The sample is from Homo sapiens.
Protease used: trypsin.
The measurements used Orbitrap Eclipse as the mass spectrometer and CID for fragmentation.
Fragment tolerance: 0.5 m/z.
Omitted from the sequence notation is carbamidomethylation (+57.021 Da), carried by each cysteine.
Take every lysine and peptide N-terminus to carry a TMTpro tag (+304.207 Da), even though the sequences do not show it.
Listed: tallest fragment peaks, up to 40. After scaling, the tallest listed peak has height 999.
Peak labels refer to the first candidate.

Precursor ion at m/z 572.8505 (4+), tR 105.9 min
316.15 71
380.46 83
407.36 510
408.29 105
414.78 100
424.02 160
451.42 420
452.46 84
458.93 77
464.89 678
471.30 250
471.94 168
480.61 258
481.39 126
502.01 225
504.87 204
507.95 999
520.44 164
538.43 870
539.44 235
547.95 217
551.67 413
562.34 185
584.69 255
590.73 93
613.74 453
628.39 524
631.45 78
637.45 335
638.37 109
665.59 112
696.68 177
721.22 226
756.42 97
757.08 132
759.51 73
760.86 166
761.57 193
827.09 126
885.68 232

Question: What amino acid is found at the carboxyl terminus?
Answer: Lysine, symbol K.

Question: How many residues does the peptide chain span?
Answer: Its length is 13 residues.

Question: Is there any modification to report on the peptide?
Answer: None to report.

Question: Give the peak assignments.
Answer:
y2	538.43
y1	451.42
y3	637.45
b7(2+)	480.61
b7-H2O(2+)	471.30
y2 13C	539.44
b8(2+)	696.68
y2-H2O	520.44
b6(2+)	424.02
y6(2+)	665.59
y3 13C	638.37
b6-H2O(2+)	414.78
y1 13C	452.46
b4	631.45
b5	759.51
b4(2+)	316.15

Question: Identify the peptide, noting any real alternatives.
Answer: VVGAQSLKEMVSK - very strong, 99%

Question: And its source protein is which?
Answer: 6-phosphogluconate dehydrogenase, decarboxylating (PGD, P52209), residues 52 to 64.

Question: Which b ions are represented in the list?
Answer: b4, b5, b6, b7 and b8.

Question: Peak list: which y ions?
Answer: y1, y2, y3 and y6.

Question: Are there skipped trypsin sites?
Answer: The chain stayed uncut after K8, which makes 1.